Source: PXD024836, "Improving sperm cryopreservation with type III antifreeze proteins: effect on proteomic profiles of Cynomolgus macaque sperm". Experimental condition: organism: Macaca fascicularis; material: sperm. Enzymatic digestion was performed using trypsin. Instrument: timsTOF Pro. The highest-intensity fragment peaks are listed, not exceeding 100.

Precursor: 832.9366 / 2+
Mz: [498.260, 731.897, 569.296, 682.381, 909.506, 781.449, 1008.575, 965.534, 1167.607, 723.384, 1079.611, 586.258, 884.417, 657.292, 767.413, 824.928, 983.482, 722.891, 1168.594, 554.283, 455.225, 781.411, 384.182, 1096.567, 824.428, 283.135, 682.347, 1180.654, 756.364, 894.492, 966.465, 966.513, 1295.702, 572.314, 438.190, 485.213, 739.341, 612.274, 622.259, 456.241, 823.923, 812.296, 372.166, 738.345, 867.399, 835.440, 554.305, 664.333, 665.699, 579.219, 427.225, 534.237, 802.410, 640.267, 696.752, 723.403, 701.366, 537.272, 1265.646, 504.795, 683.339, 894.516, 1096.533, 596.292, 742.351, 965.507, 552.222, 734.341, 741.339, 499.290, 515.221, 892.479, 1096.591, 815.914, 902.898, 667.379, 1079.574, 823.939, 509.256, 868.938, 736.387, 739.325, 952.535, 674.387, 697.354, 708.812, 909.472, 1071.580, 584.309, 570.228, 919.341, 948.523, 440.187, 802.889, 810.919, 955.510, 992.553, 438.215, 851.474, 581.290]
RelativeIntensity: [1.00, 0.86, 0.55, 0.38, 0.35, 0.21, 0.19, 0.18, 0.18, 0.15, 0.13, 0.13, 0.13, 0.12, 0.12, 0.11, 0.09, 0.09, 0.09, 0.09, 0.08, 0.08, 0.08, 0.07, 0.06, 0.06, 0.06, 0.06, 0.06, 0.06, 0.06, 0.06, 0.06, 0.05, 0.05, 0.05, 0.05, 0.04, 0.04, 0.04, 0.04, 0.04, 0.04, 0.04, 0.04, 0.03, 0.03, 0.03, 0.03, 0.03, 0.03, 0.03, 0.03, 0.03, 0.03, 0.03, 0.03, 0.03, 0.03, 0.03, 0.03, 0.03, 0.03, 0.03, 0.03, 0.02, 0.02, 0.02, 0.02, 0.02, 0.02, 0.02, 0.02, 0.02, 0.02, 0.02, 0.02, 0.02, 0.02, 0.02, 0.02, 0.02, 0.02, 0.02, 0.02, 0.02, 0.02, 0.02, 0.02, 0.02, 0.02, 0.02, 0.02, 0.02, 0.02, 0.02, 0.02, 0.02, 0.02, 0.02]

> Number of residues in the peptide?
Number of residues: 16.

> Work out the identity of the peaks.
498.260 is y4, 569.296 is y5, 682.381 is y6, 781.449 is y7, 909.506 is y8, 1008.575 is y9, 504.795 is y9 2+, 1079.611 is y10, 1180.654 is y11, 731.897 is y14 2+, 767.413 is y15 2+, 485.213 is b5, 586.258 is b6, 657.292 is b7, 756.364 is b8, 884.417 is b9, 983.482 is b10, 1096.567 is b11, 1167.607 is b12, 384.182 is y3-NH3, 892.479 is y8-NH3, 722.891 is y14-H2O 2+, 723.384 is y14-NH3 2+, 640.267 is b7-NH3, 738.345 is b8-H2O, 739.341 is b8-NH3, 867.399 is b9-NH3, 966.465 is b10-NH3, 823.939 is prec-H2O 2+, 824.428 is prec-NH3 2+, 283.135 is PAN internal, 824.928 is prec-NH3 2+ isotope

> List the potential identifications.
{"MAPANTAVQVIAPPER": 0.99}

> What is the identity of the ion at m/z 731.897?
For m/z 731.897, the assignment is y14 2+: the last 14 residues (PANTAVQVIAPPER), charge 2+.

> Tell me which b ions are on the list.
b5, b6, b7, b8, b9, b10, b11 and b12.